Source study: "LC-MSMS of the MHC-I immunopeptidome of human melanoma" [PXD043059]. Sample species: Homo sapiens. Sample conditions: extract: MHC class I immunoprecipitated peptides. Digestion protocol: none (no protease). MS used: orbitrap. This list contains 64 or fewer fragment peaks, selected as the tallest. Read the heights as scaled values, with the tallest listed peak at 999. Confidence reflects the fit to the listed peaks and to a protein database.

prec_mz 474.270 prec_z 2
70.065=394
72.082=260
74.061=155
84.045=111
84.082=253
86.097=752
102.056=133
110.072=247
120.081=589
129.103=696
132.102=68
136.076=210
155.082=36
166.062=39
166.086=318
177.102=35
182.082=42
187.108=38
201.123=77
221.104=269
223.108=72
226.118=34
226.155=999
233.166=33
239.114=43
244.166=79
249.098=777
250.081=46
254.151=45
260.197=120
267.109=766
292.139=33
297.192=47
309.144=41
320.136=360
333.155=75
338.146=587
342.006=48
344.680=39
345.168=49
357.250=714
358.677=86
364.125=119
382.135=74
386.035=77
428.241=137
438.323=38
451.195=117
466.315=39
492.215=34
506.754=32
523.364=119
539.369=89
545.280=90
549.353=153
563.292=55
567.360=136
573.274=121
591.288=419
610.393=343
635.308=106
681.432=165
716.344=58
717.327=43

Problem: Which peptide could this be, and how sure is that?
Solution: EHAPGVPKI
Match confidence: 99%

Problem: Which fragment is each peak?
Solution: imm(P) at 70.07, imm(V) at 72.08, imm(E-H2O) at 84.05, imm(K-NH3) at 84.08, imm(L/I) at 86.10, a(1) at 102.06, imm(H) at 110.07, y(1) at 132.10, int PG at 155.08, int APG at 226.12, int PK at 226.16, a(2) at 239.11, b(2)-H2O at 249.10, int PGV at 254.15, y(2) at 260.20, b(2) at 267.11, b(3)-H2O at 320.14, b(3) at 338.15, y(3) at 357.25, a(6) at 563.29, b(6)-H2O at 573.27, b(6) at 591.29, y(6) at 610.39, y(7) at 681.43

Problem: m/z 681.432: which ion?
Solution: That's y(7) at m/z 681.432, in other words the last 7 residues (APGVPKI), charge 1+.

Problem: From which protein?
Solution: Ras-related protein Rab-40A (RAB40A, Q8WXH6), residues 114 to 122 (shared; other genes: 2).

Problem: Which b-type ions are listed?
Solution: b2, b3 and b6.

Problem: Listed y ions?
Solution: y1, y2, y3, y6 and y7.